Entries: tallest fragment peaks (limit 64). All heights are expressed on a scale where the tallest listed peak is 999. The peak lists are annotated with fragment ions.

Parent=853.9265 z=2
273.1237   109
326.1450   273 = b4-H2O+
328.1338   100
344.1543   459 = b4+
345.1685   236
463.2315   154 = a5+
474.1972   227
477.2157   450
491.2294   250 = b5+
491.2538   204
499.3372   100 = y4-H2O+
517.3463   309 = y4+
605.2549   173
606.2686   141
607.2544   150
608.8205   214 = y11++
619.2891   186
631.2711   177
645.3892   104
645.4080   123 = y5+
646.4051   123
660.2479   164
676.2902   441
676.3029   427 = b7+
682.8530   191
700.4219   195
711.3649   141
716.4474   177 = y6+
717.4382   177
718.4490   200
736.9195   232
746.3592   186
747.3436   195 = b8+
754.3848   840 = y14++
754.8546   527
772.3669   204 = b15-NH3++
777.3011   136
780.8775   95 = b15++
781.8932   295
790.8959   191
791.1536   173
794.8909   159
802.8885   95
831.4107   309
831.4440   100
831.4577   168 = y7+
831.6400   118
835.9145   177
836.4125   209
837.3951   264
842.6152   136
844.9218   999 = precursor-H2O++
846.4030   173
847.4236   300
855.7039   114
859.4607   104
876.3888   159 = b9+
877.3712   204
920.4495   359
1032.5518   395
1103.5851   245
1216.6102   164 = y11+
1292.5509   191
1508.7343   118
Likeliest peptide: [Carbamidomethyl]-AASGFNAAEDAQTLRK [more likely than not]

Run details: Sample source (organism): Bos taurus. Sample details: material: feces; setting: rewilded free-ranging herd, forest and coastal foraging; extract: microbial cell protein, in-gel tryptic digest. Digestion was done with trypsin. What were the spectra measured on? timsTOF Pro.